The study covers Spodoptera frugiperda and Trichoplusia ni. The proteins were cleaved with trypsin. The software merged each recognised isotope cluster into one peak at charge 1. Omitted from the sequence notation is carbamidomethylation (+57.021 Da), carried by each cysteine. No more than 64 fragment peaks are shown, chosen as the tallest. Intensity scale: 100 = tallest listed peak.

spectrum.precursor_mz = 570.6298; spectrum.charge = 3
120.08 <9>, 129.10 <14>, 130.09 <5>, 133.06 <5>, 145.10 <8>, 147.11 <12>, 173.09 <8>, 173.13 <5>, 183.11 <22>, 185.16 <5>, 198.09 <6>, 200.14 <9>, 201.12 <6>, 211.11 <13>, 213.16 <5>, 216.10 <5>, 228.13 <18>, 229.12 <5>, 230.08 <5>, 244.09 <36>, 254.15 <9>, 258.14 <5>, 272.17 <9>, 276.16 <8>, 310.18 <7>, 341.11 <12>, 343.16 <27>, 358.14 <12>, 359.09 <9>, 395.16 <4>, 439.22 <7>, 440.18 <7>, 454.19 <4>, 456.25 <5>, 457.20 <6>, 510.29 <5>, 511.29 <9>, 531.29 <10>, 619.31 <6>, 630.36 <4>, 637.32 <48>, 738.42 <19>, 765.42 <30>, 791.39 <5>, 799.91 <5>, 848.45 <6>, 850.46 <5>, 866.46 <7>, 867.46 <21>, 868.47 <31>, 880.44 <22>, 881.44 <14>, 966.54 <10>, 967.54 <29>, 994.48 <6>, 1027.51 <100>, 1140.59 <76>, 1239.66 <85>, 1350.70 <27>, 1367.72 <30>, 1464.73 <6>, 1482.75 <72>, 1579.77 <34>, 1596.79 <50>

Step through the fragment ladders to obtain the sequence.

The precursor ion (m/z 570.6298, charge 3+) has a neutral mass of 1708.868 Da.

y-ion series, C-terminus onward, starting at 19.018 (water plus a proton):
y1 147.11: +128.09 = K
y2 276.16: +129.05 = E
y3 439.22: +163.06 = Y
y5 637.32: +198.10 = a gap that could be P + T
y6 765.42: +128.10 = K
y7 880.44: +115.02 = D
y8 1027.51: +147.07 = F
y9 1140.59: +113.08 = L/I
y10 1239.66: +99.07 = V
y11 1367.72: +128.06 = Q
y12 1482.75: +115.03 = tentatively D
y13 1596.79: +114.04 = N
Step from the last y ion to MH+: 113.08 = L/I

b series (read from the N-terminus; start 1.007, a proton):
b2 228.13: +227.12 = a gap that could be A + R, or L/I + N, or Q + V
b3 343.16: +115.03 = tentatively D

So far the sequence reads LN[115.03 Da]QVLFDK[198.10 Da]YEK, with masses in place of the unread parts. L is written for L/I.

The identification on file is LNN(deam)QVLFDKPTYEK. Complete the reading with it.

115.03 Da is N(deam), whose residues add up to 115.027.
198.10 Da is PT, whose residues add up to 198.100.
Its calculated mass is 1708.867 Da, and the precursor gives 1708.868.

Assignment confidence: highly likely
Not ruled out: LN(deam)NQVLFDKPTYEK [less likely]
Matched peaks (best match): y8 = 1027.51, y10 = 1239.66, y9 = 1140.59, y12 = 1482.75, y13 = 1596.79, y5 = 637.32, int(N(deam)Q) = 244.09, y13-17 = 1579.77, y6 = 765.42, y11 = 1367.72, y11-17 = 1350.70, b3 = 343.16, y7 = 880.44, b2 = 228.13, y1-18 = 129.10, b2-17 = 211.11, y1 = 147.11, int(NN(deam)Q) = 358.14, a2 = 200.14, Imm-F = 120.08, y2 = 276.16, y3 = 439.22, y12-18 = 1464.73, y5-18 = 619.31, int(NN(deam)QV) = 457.20, int(VL) = 213.16, y1-17 = 130.09, y2-18 = 258.14, int(N(deam)Q-28) = 216.10, int(N(deam)QVL) = 456.25, int(VL-28) = 185.16, int(NN(deam)) = 230.08, b4-17 = 454.19